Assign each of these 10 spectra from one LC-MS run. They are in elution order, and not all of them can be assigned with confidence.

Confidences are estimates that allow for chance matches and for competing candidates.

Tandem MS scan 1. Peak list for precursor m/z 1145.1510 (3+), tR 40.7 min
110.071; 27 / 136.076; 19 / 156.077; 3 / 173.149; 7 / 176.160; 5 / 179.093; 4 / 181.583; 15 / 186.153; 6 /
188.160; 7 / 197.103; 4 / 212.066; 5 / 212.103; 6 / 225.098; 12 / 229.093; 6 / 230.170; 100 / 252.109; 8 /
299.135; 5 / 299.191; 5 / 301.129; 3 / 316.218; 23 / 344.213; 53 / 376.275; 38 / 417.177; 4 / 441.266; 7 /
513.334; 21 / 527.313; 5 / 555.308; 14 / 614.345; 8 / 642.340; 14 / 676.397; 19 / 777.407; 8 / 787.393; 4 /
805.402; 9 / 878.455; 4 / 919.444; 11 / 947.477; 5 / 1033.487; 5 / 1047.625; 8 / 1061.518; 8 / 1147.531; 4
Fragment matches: 376.275 y1, 513.334 y2, 676.397 y3, 878.455 y5, 344.213 b1, 441.266 b2, 555.308 b3, 642.340 b4, 805.402 b5, 919.444 b6, 1033.487 b7, 1147.531 b8, 947.477 y6-H3PO4, 1061.518 y7-H3PO4, 787.393 b5-H2O, 316.218 a1, 527.313 a3, 614.345 a4, 777.407 a5, 197.103 internal SH-CO, 212.103 internal PN, 225.098 internal SH, 229.093 internal NN, 252.109 internal HN, 299.135 internal PNS, 301.129 internal YH, 110.071 imm. H, 136.076 imm. Y, 230.170 whole tag
Top candidate: (tmt)-NPNSYNNNNNM(ox)NSYYSHNS(ph)SDYHK(tmt) picked at isotope +1
Estimated confidence: strong, 90%
Other contenders: (tmt)-NPNSYNNNNNM(ox)NSYYSHNSS(ph)DYHK(tmt) picked at isotope +1 [very weak, 5%]
Modifications: a TMT 6/10/11-plex tag on the N-terminus, oxidation on M11, phosphorylation on S19 and a TMT 6/10/11-plex tag on K24; Intensity explained: 87%; Bonds covered: 12 of 23; Source protein: Protein DOP1 homolog PFC0245c (PFC0245c, O97239); Residues: 2268-2291; Stretches of unproven order: N9-S19, S20-D21

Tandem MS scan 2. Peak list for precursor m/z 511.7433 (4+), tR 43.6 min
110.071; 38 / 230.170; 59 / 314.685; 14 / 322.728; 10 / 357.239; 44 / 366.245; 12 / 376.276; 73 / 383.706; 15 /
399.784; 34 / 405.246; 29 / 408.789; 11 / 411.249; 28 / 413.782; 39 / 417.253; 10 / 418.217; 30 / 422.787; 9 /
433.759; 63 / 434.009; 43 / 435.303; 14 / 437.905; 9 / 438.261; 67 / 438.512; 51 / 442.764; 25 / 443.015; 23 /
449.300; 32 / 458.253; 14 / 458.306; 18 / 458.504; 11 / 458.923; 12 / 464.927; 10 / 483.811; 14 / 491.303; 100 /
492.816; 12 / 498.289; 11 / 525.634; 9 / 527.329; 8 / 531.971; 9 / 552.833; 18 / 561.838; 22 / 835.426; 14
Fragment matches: 376.276 y1, 491.303 y2, 314.685 y3 2+, 322.728 b2 2+, 498.289 b5 2+, 357.239 b3-H3PO4 2+, 413.782 b4-H3PO4 2+, 449.300 b5-H3PO4 2+, 492.816 b6-H3PO4 2+, 110.071 imm. H, 230.170 whole tag
Top candidate: (tmt)-K(tmt)GS(ph)IASS(ph)S(ph)HDK(tmt)
Estimated confidence: moderate, 75%
Other contenders: (tmt)-K(tmt)GS(ph)IAS(ph)S(ph)SHDK(tmt) [very weak, 10%]; (tmt)-K(tmt)GS(ph)IAS(ph)SS(ph)HDK(tmt) [very weak, 5%]; (tmt)-K(tmt)GSIAS(ph)S(ph)S(ph)HDK(tmt) [very weak, 5%]
Source protein: CCAAT-box DNA binding protein subunit B (PF3D7_0618000, C6KT20); Residues: 293-303

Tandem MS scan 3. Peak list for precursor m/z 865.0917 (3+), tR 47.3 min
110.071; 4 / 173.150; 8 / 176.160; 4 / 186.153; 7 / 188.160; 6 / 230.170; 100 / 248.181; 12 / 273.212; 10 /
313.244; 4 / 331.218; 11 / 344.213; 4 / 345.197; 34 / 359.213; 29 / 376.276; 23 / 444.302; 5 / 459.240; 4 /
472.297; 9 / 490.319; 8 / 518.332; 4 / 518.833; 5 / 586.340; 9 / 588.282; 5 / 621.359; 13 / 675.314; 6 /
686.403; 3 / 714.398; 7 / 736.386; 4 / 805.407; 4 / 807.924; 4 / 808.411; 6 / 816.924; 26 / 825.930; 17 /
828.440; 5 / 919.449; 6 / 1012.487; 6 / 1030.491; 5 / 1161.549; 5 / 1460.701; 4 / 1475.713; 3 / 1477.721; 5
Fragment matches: 376.276 y1, 518.332 y5 2+, 345.197 b1, 459.240 b2, 588.282 b3, 230.170 whole tag, 518.833 y5 2+ isotope
Top candidate: (tmt)-N(deam)NES(ph)LTNTSGDDTSNK(tmt)K(tmt)
Estimated confidence: weak, 40%
Other contenders: (tmt)-NN(deam)ES(ph)LTNTSGDDTSNK(tmt)K(tmt) [very weak, 15%]

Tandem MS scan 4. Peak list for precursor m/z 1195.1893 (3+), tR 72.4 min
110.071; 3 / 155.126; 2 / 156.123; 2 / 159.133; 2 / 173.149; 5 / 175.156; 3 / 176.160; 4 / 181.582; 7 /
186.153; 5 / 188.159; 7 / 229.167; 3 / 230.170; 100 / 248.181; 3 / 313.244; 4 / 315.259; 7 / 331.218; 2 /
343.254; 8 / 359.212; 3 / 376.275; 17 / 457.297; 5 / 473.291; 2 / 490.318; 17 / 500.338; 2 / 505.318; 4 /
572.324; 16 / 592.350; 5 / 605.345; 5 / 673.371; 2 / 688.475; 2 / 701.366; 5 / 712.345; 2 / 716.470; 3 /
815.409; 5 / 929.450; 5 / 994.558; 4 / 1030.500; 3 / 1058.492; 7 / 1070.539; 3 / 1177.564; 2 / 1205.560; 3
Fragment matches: 376.275 y1, 505.318 y2, 592.350 y3, 359.212 b1, 716.470 b2, 994.558 b4, 331.218 a1, 688.475 a2, 110.071 imm. H, 230.170 whole tag
Top candidate: (tmt)-EK(tmt)YDS(ph)DDS(ph)HK(tmt)YTS(ph)S(ph)NNLSEK(tmt)
Estimated confidence: very weak, 10%
Other contenders: (tmt)-EK(tmt)YDS(ph)DDSHK(tmt)YT(ph)S(ph)S(ph)NNLSEK(tmt) [very weak, 10%]; (tmt)-EK(tmt)YDS(ph)DDS(ph)HK(tmt)YT(ph)SS(ph)NNLSEK(tmt) [very weak, 5%]; (tmt)-EK(tmt)YDS(ph)DDS(ph)HK(tmt)YT(ph)S(ph)SNNLSEK(tmt) [very weak, 5%]

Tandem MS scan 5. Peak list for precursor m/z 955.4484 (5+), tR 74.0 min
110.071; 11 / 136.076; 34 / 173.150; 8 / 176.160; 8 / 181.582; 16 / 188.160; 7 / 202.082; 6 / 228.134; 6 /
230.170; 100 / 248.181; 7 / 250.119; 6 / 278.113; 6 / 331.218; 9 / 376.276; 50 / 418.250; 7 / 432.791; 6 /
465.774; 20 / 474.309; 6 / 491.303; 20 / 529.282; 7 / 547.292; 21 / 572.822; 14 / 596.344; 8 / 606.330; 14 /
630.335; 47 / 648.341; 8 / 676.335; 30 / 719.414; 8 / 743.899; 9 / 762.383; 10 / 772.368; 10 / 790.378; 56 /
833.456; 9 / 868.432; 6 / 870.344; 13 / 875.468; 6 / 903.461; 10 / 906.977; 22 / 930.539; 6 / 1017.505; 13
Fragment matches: 376.276 y1, 491.303 y2, 606.330 y3, 719.414 y4, 833.456 y5, 331.218 b1, 418.250 b2, 547.292 b3, 676.335 b4, 790.378 b5, 903.461 b6, 1017.505 b7, 529.282 b3-H2O, 772.368 b5-H2O, 648.341 a4, 762.383 a5, 875.468 a6, 202.082 internal NS, 228.134 internal NI, 250.119 internal NY-CO, 278.113 internal NY, 110.071 imm. H, 136.076 imm. Y, 230.170 whole tag
Top candidate: (tmt)-TSEENINYNS(ph)NNSNENSVQDK(tmt)K(tmt)S(ph)VEEHNIDDK(tmt) picked at isotope +2
Estimated confidence: very weak, 10%
Other contenders: (tmt)-TSEENINYNS(ph)NNSNENS(ph)VQDK(tmt)K(tmt)SVEEHNIDDK(tmt) picked at isotope +2 [very weak, 10%]; (tmt)-TSEENINYNS(ph)NNS(ph)NENSVQDK(tmt)K(tmt)SVEEHNIDDK(tmt) picked at isotope +2 [very weak, 10%]; (tmt)-TSEENINYNSNNS(ph)NENSVQDK(tmt)K(tmt)S(ph)VEEHNIDDK(tmt) picked at isotope +2 [very weak, 10%]

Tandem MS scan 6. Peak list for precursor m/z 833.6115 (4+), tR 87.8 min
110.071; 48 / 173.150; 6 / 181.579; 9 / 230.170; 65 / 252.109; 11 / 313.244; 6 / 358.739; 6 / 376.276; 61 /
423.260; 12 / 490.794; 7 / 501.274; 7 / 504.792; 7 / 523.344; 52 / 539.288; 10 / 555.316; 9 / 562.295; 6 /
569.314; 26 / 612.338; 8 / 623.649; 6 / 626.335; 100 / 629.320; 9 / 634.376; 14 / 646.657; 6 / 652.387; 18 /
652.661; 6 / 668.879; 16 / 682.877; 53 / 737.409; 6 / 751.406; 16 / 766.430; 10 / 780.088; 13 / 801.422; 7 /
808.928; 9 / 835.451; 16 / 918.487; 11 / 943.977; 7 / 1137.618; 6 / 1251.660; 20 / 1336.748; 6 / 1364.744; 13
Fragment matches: 376.276 y1, 523.344 y2, 652.387 y3, 766.430 y4, 358.739 b2 2+, 423.260 b3 2+, 504.792 b4 2+, 1137.618 b5, 569.314 b5 2+, 1251.660 b6, 626.335 b6 2+, 1364.744 b7, 682.877 b7 2+, 751.406 b8 2+, 501.274 b8 3+, 539.288 b9 3+, 634.376 y3-H2O, 835.451 y5-H3PO4, 1336.748 a7, 252.109 internal HN, 110.071 imm. H, 230.170 whole tag
Top candidate: (tmt)-K(tmt)EEYENIHNS(ph)SNS(ph)TM(ox)S(ph)NEFK(tmt)
Estimated confidence: very weak, 20%
Other contenders: (tmt)-K(tmt)EEYENIHNS(ph)S(ph)NSTM(ox)S(ph)NEFK(tmt) [very weak, 20%]; (tmt)-K(tmt)EEYENIHNSS(ph)NS(ph)TM(ox)S(ph)NEFK(tmt) [very weak, 20%]; (tmt)-K(tmt)EEYENIHNSSNS(ph)T(ph)M(ox)S(ph)NEFK(tmt) [very weak, 10%]

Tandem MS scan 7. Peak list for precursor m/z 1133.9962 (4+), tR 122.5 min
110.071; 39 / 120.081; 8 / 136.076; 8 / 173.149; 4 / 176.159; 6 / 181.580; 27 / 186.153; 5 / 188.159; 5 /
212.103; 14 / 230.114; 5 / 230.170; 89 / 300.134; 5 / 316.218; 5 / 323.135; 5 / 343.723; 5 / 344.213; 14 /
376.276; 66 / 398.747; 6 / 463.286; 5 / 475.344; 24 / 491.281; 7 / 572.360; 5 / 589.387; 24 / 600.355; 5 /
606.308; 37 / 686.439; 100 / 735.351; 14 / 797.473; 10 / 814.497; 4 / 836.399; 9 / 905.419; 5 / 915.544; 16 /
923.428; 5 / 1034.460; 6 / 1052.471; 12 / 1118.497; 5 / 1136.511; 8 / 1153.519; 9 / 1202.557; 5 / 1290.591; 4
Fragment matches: 376.276 y1, 475.344 y2, 589.387 y3, 686.439 y4, 343.723 y4 2+, 814.497 y5, 915.544 y6, 344.213 b1, 491.281 b2, 606.308 b3, 735.351 b4, 836.399 b5, 923.428 b6, 1052.471 b7, 1153.519 b8, 1290.591 b9, 572.360 y3-NH3, 797.473 y5-NH3, 905.419 b6-H2O, 1034.460 b7-H2O, 316.218 a1, 463.286 a2, 212.103 internal PN, 230.114 internal TQ, 110.071 imm. H, 120.081 imm. F, 136.076 imm. Y, 230.170 whole tag
Top candidate: (tmt)-NFDETSETHAES(ph)ATRPFGVDGYS(ph)SESFS(ph)ITQPNVK(tmt)
Estimated confidence: very weak, 15%
Other contenders: (tmt)-NFDETSETHAES(ph)ATRPFGVDGYS(ph)SES(ph)FSITQPNVK(tmt) [very weak, 10%]; (tmt)-NFDETSETHAES(ph)ATRPFGVDGYS(ph)S(ph)ESFSITQPNVK(tmt) [very weak, 10%]; (tmt)-NFDETSETHAES(ph)ATRPFGVDGY(ph)SSESFS(ph)ITQPNVK(tmt) [very weak, 5%]

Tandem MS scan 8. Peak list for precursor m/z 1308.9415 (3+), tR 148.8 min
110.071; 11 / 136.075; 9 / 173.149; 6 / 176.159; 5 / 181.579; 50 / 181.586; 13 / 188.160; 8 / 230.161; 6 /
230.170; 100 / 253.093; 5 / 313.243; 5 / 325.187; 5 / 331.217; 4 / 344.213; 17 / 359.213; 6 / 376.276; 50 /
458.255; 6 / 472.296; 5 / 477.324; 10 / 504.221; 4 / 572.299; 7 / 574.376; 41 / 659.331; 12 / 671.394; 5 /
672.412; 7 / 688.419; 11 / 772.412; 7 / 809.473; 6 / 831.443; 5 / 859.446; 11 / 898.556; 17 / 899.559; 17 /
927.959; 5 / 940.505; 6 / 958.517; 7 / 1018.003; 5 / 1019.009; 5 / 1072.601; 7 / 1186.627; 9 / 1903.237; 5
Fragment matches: 376.276 y1, 477.324 y2, 574.376 y3, 688.419 y4, 898.556 y6, 344.213 b1, 458.255 b2, 572.299 b3, 659.331 b4, 772.412 b5, 859.446 b6, 958.517 b7, 1186.627 b9, 230.161 y2-H2O 2+, 671.394 y4-NH3, 940.505 b7-H2O, 253.093 internal HD, 325.187 internal NIP, 110.071 imm. H, 136.075 imm. Y, 230.170 whole tag, 899.559 y6 isotope
Top candidate: (tmt)-NNNSISVLDYT(ph)VS(ph)HDVT(ph)LDENNIPLNPTK(tmt)
Estimated confidence: very weak, 25%
Other contenders: (tmt)-NNNSISVLDY(ph)TVS(ph)HDVT(ph)LDENNIPLNPTK(tmt) [very weak, 25%]; (tmt)-NNNSISVLDY(ph)T(ph)VS(ph)HDVTLDENNIPLNPTK(tmt) [very weak, 20%]; (tmt)-NNNSISVLDY(ph)T(ph)VSHDVT(ph)LDENNIPLNPTK(tmt) [very weak, 15%]
Source protein: RNA-binding protein, putative (PF3D7_0927600, Q8I2N3); Residues: 379-407

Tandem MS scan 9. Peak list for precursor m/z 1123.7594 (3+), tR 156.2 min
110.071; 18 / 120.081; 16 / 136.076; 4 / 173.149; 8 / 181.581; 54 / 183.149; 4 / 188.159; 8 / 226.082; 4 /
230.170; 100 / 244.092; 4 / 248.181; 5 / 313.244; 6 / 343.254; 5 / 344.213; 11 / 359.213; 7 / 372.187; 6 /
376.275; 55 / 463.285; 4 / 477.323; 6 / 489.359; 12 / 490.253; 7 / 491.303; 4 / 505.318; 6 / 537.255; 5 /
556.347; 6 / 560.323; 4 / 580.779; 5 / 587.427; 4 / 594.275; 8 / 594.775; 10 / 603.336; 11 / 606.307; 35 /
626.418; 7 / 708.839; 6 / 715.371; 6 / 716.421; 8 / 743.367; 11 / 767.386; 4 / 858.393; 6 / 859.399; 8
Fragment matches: 376.275 y1, 491.303 y2, 344.213 b1, 606.307 b3, 743.367 b4, 372.187 b4 2+, 560.323 y3-H3PO4, 537.255 b7-H3PO4 2+, 594.275 b8-H3PO4 2+, 463.285 a2, 715.371 a4, 110.071 imm. H, 120.081 imm. F, 230.170 whole tag, 594.775 b8-H3PO4 2+ isotope
Top candidate: (tmt)-NFDHFS(ph)NNLNEFTDNVS(ph)S(ph)C(cam)S(ph)DK(tmt)
Estimated confidence: very weak, 35%
Other contenders: (tmt)-NFDHFS(ph)NNLNEFT(ph)DNVS(ph)SC(cam)S(ph)DK(tmt) [very weak, 25%]; (tmt)-NFDHFS(ph)NNLNEFT(ph)DNVSS(ph)C(cam)S(ph)DK(tmt) [very weak, 20%]; (tmt)-NFDHFS(ph)NNLNEFT(ph)DNVS(ph)S(ph)C(cam)SDK(tmt) [very weak, 5%]
Source protein: Sodium/hydrogen exchanger (PF3D7_1303500, Q8IET0); Residues: 1038-1059

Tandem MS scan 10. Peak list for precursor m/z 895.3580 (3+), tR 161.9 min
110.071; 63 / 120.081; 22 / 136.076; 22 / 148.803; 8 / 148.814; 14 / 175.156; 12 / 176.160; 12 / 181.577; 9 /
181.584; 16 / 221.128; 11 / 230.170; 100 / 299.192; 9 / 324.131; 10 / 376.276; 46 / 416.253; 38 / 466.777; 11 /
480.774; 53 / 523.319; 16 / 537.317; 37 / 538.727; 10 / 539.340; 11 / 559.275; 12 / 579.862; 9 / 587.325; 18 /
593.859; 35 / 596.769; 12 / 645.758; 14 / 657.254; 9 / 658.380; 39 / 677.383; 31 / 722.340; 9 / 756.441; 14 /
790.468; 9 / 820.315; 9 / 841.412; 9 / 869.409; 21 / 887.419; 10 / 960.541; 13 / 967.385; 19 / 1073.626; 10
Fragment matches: 376.276 y1, 539.340 y2, 657.254 b3, 820.315 b4, 967.385 b5, 645.758 b8 2+, 559.275 b3-H3PO4, 722.340 b4-H3PO4, 869.409 b5-H3PO4, 596.769 b8-H3PO4 2+, 324.131 internal HAD, 110.071 imm. H, 120.081 imm. F, 136.076 imm. Y, 230.170 whole tag
Top candidate: (tmt)-S(ph)MEYFHADIS(ph)QIS(ph)S(ph)YK(tmt)
Estimated confidence: moderate, 80%

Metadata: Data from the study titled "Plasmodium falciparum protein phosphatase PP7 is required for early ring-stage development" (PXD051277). The sample was prepared from Plasmodium falciparum 3D7. Sample conditions: strain: 3D7 DiCre PP7-HA:loxP; material: schizonts (saponin-lysed parasite pellet); medium: RPMI 1640 with Albumax II in human erythrocytes; extract: SMOAC phosphopeptide enrichment, basic reversed-phase fractionation; tmt channels: vehicle (DMSO) vs rapamycin-induced PP7 disruption, 5 each; fraction: fraction 4. Digest: trypsin. Acquisition details: instrument Orbitrap Eclipse, fragmentation HCD.